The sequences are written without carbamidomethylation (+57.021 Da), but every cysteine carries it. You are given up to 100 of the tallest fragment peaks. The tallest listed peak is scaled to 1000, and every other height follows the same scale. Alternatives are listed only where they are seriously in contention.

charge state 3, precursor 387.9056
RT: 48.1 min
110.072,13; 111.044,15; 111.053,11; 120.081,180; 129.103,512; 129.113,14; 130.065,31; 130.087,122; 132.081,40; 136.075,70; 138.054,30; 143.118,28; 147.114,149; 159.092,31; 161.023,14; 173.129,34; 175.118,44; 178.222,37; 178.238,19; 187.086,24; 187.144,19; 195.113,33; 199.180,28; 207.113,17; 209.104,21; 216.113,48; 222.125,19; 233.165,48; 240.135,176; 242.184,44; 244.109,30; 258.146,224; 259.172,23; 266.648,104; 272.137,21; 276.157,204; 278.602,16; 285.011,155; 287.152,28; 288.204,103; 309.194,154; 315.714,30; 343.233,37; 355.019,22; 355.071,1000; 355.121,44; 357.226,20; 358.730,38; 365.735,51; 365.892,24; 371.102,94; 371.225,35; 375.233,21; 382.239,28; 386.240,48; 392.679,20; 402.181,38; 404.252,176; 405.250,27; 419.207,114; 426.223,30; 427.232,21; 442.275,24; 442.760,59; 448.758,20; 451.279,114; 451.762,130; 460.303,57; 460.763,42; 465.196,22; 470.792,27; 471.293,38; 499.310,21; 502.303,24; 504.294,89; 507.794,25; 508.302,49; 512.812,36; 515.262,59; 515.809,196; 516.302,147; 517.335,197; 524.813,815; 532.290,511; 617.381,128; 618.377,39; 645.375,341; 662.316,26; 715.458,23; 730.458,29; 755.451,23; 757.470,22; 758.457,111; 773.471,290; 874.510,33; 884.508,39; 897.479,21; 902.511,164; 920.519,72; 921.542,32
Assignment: LFRDILKEK
How sure: 99%
Alternative assignments: none found
Chemical formula: C54H92N14O14
Mass error: +2.8 ppm
Share of listed intensity explained: 53%
Residues the ladder does not order: R3-D4
Explained peaks: y(8)++ at 524.813, y(1)-H2O at 129.103, b(4) at 532.290, b(5) at 645.375, y(2)-H2O at 258.146, y(2) at 276.157, y(4) at 517.335, y(8)-H2O++ at 515.809, immonium F at 120.081, y(3) at 404.252, y(1) at 147.114, y(8)-NH3++ at 516.302, a(5) at 617.381, y(1)-NH3 at 130.087, internal FRD at 419.207, y(7)++ at 451.279, b(6) at 758.457, b(4)++ at 266.648, a(4) at 504.294, b(4)-NH3 at 515.262, b(8)++ at 508.302, y(3)-H2O at 386.240, a(2) at 233.165, y(5)++ at 315.714, y(7)-H2O++ at 442.275, y(4)++ at 259.172, internal RD at 272.137, immonium R at 129.113

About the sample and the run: Digested with trypsin. Spectra were recorded on Orbitrap Fusion Lumos using HCD fragmentation.